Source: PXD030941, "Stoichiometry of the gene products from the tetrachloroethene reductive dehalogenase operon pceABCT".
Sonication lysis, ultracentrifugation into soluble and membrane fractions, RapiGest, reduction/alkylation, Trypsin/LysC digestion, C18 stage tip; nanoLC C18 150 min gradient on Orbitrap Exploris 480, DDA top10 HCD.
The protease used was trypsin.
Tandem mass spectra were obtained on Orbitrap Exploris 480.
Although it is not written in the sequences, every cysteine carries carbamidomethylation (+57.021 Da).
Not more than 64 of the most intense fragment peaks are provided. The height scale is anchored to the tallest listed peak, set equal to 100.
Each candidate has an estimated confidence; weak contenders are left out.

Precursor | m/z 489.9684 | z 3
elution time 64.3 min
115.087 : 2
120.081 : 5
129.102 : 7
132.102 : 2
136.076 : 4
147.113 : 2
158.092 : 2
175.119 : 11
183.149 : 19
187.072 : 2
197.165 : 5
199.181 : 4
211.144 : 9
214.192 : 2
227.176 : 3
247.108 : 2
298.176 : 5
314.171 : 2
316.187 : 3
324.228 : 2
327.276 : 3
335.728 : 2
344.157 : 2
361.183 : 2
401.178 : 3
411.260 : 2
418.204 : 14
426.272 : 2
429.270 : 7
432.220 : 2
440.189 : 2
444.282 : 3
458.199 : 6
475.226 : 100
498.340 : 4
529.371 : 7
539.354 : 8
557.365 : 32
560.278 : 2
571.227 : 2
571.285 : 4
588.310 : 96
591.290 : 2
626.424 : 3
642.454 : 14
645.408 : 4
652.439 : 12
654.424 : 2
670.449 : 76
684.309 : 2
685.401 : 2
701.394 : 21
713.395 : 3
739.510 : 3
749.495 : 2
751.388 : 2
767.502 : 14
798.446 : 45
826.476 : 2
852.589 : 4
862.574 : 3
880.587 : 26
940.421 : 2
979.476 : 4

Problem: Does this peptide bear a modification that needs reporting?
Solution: No reportable modification.

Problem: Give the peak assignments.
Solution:
m/z 158.092: y1-NH3
m/z 175.119: y1
m/z 183.149: int(LP-CO)
m/z 187.072: int(GE)
m/z 199.181: int(IL-CO)
m/z 211.144: int(LP)
m/z 214.192: a2
m/z 227.176: int(IL)
m/z 298.176: int(ITT-H2O)
m/z 316.187: int(ITT)
m/z 324.228: int(ILP)
m/z 335.728: b6(2+)
m/z 344.157: y3-NH3
m/z 361.183: y3
m/z 401.178: y4-NH3
m/z 418.204: y4
m/z 426.272: b4-H2O
m/z 429.270: int(ITTI)
m/z 444.282: b4
m/z 458.199: y5-NH3
m/z 475.226: y5
m/z 529.371: a5
m/z 539.354: b5-H2O
m/z 557.365: b5
m/z 571.285: y6-NH3
m/z 588.310: y6
m/z 642.454: a6
m/z 652.439: b6-H2O
m/z 670.449: b6
m/z 701.394: y7
m/z 739.510: a7
m/z 749.495: b7-H2O
m/z 767.502: b7
m/z 798.446: y8
m/z 852.589: a8
m/z 862.574: b8-H2O
m/z 880.587: b8

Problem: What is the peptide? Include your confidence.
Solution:
#1 KITTILPILGGGER, firm

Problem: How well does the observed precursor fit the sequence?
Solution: Referenced to the computed m/z of 489.9680, the error is +0.9 ppm.

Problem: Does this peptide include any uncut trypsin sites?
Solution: 1: after K1.

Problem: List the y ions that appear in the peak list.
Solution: y1, y3, y4, y5, y6, y7 and y8.